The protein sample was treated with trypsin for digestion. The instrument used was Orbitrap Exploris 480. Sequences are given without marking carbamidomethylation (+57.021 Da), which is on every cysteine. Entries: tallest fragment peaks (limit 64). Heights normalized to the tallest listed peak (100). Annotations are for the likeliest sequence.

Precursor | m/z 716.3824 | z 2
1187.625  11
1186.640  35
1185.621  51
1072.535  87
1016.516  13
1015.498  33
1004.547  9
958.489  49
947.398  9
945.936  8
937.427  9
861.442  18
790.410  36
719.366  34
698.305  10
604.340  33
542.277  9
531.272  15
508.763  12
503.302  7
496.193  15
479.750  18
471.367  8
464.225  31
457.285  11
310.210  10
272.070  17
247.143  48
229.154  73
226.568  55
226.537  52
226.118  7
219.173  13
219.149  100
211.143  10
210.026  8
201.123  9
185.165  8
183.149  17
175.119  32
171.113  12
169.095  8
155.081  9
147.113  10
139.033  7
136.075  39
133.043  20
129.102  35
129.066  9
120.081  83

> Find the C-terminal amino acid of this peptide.
Arginine [R].

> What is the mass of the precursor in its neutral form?
From (m/z − 1.00728) × 2 we get 1430.750 Da.

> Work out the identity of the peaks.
[(219.15, "a2+"), (1072.54, "y12+"), (120.08, "F immonium"), (1185.62, "y13+"), (958.49, "y10+"), (247.14, "b2+"), (790.41, "y8+"), (719.37, "y7+"), (604.34, "y6+"), (175.12, "y1+"), (861.44, "y9+"), (479.75, "y10++"), (171.11, "int LG"), (155.08, "int GP"), (169.10, "int PA"), (226.12, "int GPA")]

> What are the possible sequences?
FVLGGPAADTGLTGR
P(correct): 99%
Next best: none

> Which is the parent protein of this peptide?
S-adenosylmethionine synthase (metK, A0ABX5QPY5), residues 242 to 256.

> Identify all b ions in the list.
b2.